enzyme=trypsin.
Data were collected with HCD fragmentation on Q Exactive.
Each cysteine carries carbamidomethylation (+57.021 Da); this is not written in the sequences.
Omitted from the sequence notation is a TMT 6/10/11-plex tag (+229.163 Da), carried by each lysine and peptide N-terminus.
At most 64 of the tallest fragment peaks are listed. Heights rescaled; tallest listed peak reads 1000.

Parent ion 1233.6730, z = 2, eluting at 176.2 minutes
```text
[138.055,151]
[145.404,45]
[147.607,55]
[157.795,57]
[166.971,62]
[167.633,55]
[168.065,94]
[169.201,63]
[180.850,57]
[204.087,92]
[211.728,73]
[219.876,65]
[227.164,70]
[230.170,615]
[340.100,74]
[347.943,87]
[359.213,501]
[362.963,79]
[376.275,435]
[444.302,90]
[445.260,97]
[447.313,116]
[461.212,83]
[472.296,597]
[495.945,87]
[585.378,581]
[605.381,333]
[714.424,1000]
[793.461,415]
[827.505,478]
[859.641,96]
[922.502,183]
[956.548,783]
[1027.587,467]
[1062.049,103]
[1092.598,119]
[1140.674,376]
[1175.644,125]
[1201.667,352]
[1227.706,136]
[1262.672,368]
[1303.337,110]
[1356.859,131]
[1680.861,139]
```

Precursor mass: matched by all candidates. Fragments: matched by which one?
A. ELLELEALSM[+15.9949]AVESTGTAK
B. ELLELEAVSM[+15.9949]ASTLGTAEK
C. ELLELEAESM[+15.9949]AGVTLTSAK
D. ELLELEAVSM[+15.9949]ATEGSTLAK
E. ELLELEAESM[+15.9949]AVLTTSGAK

A, that is, ELLELEALSM[+15.9949]AVESTGTAK.

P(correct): 0.99
Interpreted peaks: whole tag = 230.170; b1 = 359.213; y1 = 376.275; a2 = 444.302; y2 = 447.313; b2 = 472.296; b3 = 585.378; y4 = 605.381; b4 = 714.424; y6 = 793.461; b5 = 827.505; y7 = 922.502; b6 = 956.548; b7 = 1027.587; b8 = 1140.674; y10-CH4SO = 1175.644; prec-CH4SO^2 = 1201.667; b9 = 1227.706; y11-CH4SO = 1262.672